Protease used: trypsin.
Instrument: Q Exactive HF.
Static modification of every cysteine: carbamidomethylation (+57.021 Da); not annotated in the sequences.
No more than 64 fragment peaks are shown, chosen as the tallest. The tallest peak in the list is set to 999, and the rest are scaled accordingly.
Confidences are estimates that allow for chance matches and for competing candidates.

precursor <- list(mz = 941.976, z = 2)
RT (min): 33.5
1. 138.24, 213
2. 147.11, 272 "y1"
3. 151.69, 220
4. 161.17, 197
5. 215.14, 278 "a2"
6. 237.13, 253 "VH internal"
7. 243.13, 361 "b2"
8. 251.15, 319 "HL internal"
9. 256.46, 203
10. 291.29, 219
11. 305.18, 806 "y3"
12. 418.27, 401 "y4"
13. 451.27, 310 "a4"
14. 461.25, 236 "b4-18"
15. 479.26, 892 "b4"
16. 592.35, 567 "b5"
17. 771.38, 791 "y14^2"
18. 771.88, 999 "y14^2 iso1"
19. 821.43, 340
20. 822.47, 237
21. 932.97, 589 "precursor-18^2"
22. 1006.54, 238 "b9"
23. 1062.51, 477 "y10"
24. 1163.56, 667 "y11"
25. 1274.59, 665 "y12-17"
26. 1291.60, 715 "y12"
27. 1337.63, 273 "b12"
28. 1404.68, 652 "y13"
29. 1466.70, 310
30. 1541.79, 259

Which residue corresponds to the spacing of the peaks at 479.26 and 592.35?
The gap amounts to 113.09; the matching residue is leucine or isoleucine (L/I) at residue mass 113.08.

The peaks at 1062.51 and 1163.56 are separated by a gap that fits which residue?
The separation is 101.05, consistent with threonine (T) at residue mass 101.05.

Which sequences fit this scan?
EIVHLQTGQCGNQIGTK
Chance of being right: 99%

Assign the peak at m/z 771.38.
m/z 771.38 = y14^2; the last 14 residues (HLQTGQCGNQIGTK), charge 2+.